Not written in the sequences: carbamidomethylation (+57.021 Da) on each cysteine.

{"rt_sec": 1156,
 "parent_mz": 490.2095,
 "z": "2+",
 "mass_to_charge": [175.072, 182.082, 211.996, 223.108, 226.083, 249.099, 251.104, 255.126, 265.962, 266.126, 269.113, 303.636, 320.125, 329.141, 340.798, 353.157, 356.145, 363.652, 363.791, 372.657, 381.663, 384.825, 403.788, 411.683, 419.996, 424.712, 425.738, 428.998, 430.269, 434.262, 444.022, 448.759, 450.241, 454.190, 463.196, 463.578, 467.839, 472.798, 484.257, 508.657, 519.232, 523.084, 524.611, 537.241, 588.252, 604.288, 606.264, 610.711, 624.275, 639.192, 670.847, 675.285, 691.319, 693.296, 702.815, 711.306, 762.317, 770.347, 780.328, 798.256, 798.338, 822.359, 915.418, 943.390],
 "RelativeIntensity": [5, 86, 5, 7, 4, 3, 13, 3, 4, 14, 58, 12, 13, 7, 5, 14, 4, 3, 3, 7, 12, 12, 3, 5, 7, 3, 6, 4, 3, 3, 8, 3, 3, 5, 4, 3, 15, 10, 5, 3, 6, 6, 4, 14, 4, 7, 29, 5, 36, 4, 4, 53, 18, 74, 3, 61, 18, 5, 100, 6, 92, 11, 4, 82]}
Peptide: HQSPSSSSY (confidence 99%)
Modifications: none | Molecular formula: C40H58N12O17 | Calculated monoisotopic mass: 978.4043 Da | Precursor mass error: +0.2 ppm | Species: Homo sapiens
Peak assignments: b8-H2O at 780.33; b8 at 798.34; y1 at 182.08; b7-H2O at 693.30; b7 at 711.31; y2 at 269.11; b6 at 624.28; b6-H2O at 606.26; b3 at 353.16; b2 at 266.13; b5 at 537.24; y2-H2O at 251.10; b6-H2O++ at 303.64; b5-H2O at 519.23; int SS at 175.07; a8 at 770.35; y3 at 356.15; b2-NH3 at 249.10

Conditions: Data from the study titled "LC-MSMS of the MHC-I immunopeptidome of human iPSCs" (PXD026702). The material is from Homo sapiens. The peptides were analyzed without enzymatic digestion. Source instrument: Q Exactive HF.